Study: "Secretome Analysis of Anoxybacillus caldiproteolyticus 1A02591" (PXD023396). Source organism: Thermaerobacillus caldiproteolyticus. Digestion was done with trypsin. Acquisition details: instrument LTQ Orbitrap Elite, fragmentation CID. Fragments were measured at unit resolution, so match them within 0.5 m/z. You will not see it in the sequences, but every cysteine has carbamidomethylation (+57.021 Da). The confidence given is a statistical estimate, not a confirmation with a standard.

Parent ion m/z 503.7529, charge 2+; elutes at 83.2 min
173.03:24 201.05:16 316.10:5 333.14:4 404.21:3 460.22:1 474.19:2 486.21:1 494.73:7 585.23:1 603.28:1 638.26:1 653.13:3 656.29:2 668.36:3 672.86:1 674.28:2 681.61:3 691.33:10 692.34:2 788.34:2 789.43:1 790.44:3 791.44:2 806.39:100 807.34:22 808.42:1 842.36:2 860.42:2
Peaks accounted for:
y2 +WK	333.14
y3 +A	404.21
y5 +WT	691.33
y6 +D	806.39
b2 +SI	201.05
b5 +DWT	603.28
b5-H2O	585.23
b6-H2O	656.29
b7-H2O	842.36
a2	173.03
precursor-H2O++	494.73
y5 13C	692.34
y6 13C	807.34
Sequence: SIDWTAWK
Confidence: 99%
Elemental formula: C48H67N11O13
Calculated mass: 1005.4920 Da
Explained intensity: 85%
Bond coverage: 4 of 7
Protein match: Coproheme decarboxylase (chdC, A0A7W0BZF9)
Protein positions: 19-26
Taxon: Thermaerobacillus caldiproteolyticus
Observed mass: 1005.491 Da
Residues the ladder does not order: S1-I2, W4-T5, W7-K8